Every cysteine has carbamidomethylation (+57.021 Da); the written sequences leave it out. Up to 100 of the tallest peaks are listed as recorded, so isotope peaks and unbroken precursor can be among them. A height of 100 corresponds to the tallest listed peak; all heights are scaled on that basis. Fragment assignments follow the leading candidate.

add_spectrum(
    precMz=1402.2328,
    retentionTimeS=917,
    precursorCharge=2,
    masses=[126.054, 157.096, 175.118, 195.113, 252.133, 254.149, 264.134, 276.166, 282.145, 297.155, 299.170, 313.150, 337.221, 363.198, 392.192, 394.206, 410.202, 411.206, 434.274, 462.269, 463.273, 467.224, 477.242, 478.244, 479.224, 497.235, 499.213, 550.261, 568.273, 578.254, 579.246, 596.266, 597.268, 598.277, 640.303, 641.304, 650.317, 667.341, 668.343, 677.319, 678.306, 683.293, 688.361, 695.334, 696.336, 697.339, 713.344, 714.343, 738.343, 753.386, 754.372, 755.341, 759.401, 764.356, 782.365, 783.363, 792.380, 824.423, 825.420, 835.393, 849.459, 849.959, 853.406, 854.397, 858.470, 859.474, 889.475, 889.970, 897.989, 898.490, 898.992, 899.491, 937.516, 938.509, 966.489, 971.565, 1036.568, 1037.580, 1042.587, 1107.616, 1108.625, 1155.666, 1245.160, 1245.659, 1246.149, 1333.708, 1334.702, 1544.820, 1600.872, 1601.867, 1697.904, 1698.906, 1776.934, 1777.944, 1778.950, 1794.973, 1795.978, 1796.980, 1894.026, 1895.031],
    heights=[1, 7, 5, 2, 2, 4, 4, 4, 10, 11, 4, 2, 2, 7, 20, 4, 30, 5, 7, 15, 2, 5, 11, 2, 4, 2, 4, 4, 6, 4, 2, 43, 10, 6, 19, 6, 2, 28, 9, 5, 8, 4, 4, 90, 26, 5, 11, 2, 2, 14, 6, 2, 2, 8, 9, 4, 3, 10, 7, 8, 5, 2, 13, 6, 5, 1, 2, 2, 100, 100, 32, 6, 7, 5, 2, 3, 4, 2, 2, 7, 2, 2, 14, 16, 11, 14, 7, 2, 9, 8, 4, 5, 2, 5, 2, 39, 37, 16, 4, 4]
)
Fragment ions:
ion	m/z
y17++	897.989
y17++ M+1	898.490
PPSQGE internal	596.266
y17	1794.973
y17 M+1	1795.978
y17++ M+2	898.992
PPSQ internal	410.202
y5	640.303
y17 M+2	1796.980
y24++ M+1	1245.659
PPGPL internal	462.269
y12	1333.708
y6	753.386
y24++	1245.160
b3-H2O	297.155
y4	477.242
SPP internal	282.145
PPSQGE internal M+1	597.268
y7	824.423
y15	1600.872
b8-NH3	764.356
y15 M+1	1601.867
y8	937.516
b1	157.096
y12 M+1	1334.702
y3	363.198
y10	1107.616
y7 M+1	825.420
y5 M+1	641.304
PSQGEV internal	598.277
y17++ M+3	899.491
y1	175.118
y16 M+1	1698.906
y16++	849.459
y17-NH3	1777.944
PPSQ internal M+1	411.206
PPSQG internal	467.224
y9	1036.568
PSQGE internal	499.213
y18 M+1	1895.031
y2	276.166
SPP-H2O internal	264.134
y16	1697.904
b4-H2O	394.206
y18	1894.026
PSQ internal	313.150
y16++ M+1	849.959
PP internal	195.113
y17-NH3++	889.475
y17-H2O	1776.934
PPG internal	252.133
y10 M+1	1108.625
PPGPL internal M+1	463.273
y4 M+1	478.244
y17-NH3 M+1	1778.950
y17-NH3++ M+1	889.970
y9 M+1	1037.580
Peptide: [Carbamyl]-LASPPSQGEVPPGPLPEAVLALYNSTR (98%)
Modifications: carbamylation on the N-terminus; Error: -1.5 ppm; Backbone bonds with an ion: 17 of 26; Species: Homo sapiens; Precursor neutral mass: 2802.451 Da; Residues the ladder does not order: A2-S3, P4-E9, G13-L15, P16-E17

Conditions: The biological source of the sample is Homo sapiens. The study examines whether PAD2 enzymatically citrullinates the latency-associated peptide (LAP) of TGF-beta1 and maps the modified arginines. LAP incubated with PAD2 is compared with LAP alone by LC-MS/MS, partly using inclusion-list acquisition. Experimental condition: material: recombinant latency-associated peptide of TGF-beta1. The sample was digested using trypsin. The experiment used HCD for fragmentation.